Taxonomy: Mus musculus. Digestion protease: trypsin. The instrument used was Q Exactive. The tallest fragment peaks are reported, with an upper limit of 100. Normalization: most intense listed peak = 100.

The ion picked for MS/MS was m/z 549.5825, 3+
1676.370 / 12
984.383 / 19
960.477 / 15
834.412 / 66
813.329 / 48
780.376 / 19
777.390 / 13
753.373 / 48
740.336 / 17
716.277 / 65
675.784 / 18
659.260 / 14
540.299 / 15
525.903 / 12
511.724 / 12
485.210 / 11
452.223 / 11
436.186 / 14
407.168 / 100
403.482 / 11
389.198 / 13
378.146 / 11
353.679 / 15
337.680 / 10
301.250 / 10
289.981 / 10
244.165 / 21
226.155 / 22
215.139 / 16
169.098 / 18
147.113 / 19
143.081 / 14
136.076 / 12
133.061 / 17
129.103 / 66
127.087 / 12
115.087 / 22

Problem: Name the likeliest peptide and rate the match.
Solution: APKPDGPGGGPGGSHMGGN (confidence 99%)

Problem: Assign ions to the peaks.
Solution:
y1+ 133.061
b2+ 169.098
PK internal 226.155
y4+ 378.146
b9++ 389.198
y9++ 407.168
y18+++ 525.903
y7+ 659.260
y16++ 675.784
y8+ 716.277
b9+ 777.390
y9+ 813.329
b10+ 834.412
y12+ 984.383